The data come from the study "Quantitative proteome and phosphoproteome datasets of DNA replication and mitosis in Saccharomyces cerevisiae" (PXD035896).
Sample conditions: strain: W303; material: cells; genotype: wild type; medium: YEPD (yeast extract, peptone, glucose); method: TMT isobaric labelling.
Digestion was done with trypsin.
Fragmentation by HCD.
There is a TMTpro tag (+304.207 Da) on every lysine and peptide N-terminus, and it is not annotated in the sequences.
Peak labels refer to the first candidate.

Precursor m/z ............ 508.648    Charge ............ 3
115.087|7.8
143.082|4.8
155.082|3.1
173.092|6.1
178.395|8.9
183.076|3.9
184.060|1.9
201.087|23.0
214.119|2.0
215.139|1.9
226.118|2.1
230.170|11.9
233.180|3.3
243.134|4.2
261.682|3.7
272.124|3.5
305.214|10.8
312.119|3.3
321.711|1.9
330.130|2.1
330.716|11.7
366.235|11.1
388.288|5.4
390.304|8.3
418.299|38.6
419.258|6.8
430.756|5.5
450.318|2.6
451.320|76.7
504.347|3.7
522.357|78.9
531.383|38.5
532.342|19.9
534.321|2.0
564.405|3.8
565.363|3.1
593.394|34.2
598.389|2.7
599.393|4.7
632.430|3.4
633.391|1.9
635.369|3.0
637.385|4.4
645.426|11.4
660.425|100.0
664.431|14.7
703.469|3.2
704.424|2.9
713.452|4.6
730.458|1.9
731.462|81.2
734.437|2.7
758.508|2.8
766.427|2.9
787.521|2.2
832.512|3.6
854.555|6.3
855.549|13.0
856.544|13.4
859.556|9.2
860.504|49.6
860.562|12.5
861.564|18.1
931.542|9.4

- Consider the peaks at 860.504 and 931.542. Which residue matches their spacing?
  Between the peaks lies a gap of 71.038, matching alanine (A), for which the residue mass is 71.037.

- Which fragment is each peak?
  b3 (660.43) | b4 (731.46) | y2 (522.36) | y1 (451.32) | b5 (860.50) | b1 (418.30) | b2 (531.38) | y3 (593.39) | internal-EA (201.09) | y4 (664.43) | intact tag (305.21) | b6 (931.54) | a1 (390.30) | internal-AA-CO (115.09) | internal-EA-CO (173.09) | internal-AA (143.08) | b4-H2O (713.45) | internal-LE (243.13) | internal-EA-H2O (183.08) | y2++ (261.68) | y2-H2O (504.35) | a5 (832.51) | internal-AEA (272.12) | a3 (632.43) | internal-EAE-H2O (312.12) | a4 (703.47) | internal-EAE (330.13) | internal-AAA (214.12) | internal-LE-CO (215.14)

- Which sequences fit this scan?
  ILEAEAAAK
How sure: secure